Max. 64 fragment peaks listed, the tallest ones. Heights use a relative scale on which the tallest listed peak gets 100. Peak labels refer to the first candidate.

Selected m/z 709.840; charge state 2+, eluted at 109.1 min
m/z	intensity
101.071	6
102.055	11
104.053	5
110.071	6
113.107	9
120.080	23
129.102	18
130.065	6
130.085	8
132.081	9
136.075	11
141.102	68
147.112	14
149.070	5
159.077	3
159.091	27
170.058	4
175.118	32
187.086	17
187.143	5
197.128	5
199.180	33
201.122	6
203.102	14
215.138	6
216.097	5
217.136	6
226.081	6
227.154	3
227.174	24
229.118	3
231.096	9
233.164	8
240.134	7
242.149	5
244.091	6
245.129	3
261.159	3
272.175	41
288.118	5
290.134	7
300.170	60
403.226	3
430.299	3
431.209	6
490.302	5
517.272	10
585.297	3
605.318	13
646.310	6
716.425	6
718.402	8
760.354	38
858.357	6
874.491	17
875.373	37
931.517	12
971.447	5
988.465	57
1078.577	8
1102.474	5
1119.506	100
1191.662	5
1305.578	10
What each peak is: 175.118 (y1 +R) | 403.226 (y3 +LD) | 517.272 (y4 +N) | 646.310 (y5 +E) | 760.354 (y6 +N) | 875.373 (y7 +D) | 988.465 (y8 +L) | 1119.506 (y9 +M) | 1305.578 (y10 +W) | 300.170 (b2 +IW) | 431.209 (b3 +M) | 858.357 (y7-17) | 971.447 (y8-17) | 1102.474 (y9-17) | 272.175 (a2) | 201.122 (int(LD-28)) | 216.097 (int(NE-28)) | 217.136 (int(ML-28)) | 226.081 (int(NE-18)) | 229.118 (int(LD)) | 244.091 (int(NE)) | 245.129 (int(ML)) | 102.055 (imm. E) | 104.053 (imm. M) | 159.091 (imm. W)
Call: IWMLDNENLDR (almost certain, 99%)
Modified residues: none | Elemental formula: C61H95N17O20S | Theoretical neutral mass: 1417.6660 Da | Cleavages seen: 9 of 10 | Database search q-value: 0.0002 | Neutral mass: 1417.665 Da | Order not shown by the fragments: L9-D10
Probably mixed in: IILFSQAANIISK (2+), giving 147.112 (y1) | 227.174 (b2) | 716.425 (y7) | 931.517 (y9) | 1078.577 (y10) | 1191.662 (y11)

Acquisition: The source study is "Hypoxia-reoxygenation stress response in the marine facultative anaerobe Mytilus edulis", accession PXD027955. Material from Mytilus edulis was analysed. The study tests how isolated mitochondria of the blue mussel respond to acute hypoxia-reoxygenation stress (10 min anoxia then 15 min reoxygenation) compared with normoxic controls. Enriched mitochondrial phosphoproteins were analysed by label-free LC-MS/MS in five biological replicates per condition. Conditions of this sample: material: digestive gland mitochondria; extract: phosphoprotein enrichment; treatment: hypoxia-reoxygenation (10 min anoxia, 15 min reoxygenation). Proteolysis was carried out with trypsin. Analysis was carried out on Q Exactive.